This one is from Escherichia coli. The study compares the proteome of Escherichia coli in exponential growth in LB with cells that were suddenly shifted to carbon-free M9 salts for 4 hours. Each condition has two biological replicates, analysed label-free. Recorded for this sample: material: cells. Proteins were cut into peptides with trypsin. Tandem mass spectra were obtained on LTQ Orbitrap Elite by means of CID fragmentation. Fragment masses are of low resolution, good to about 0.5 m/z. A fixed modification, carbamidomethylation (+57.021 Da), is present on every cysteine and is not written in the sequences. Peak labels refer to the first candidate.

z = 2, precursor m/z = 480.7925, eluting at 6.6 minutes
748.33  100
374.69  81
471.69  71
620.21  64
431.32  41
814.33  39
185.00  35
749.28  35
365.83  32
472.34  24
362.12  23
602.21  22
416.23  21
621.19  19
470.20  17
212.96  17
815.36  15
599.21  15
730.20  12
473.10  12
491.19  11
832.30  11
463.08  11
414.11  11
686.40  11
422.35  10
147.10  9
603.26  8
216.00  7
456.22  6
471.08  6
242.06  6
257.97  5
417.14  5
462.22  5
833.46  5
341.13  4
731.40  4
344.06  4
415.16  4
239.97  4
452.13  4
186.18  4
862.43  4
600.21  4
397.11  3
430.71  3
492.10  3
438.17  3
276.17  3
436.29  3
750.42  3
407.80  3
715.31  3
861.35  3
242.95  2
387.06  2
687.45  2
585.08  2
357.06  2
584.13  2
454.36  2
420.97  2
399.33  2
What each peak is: 147.10 = y1 +K; 362.12 = y3 +SK; 491.19 = y4 +E; 620.21 = y5 +E; 748.33 = y6 +K; 374.69 = y6++; 861.35 = y7 +L; 431.32 = y7++; 212.96 = b2 +VL; 341.13 = b3 +K; 470.20 = b4 +E; 599.21 = b5 +E; 686.40 = b6 +S; 814.33 = b7 +K; 602.21 = y5-H2O; 422.35 = y7-H2O++; 452.13 = b4-H2O; 185.00 = a2; 471.69 = p-H2O++; 471.08 = b4 iso1; 492.10 = y4 iso1; 600.21 = b5 iso1; 603.26 = y5-H2O iso1; 621.19 = y5 iso1; 687.45 = b6 iso1; 749.28 = y6 iso1; 815.36 = b7 iso1
Peptide: VLKEESKK - firm, 99%
Chemical formula: C42H77N11O14
Intensity explained: 74%
Organism: Escherichia coli
Order not fixed by the main ion series: none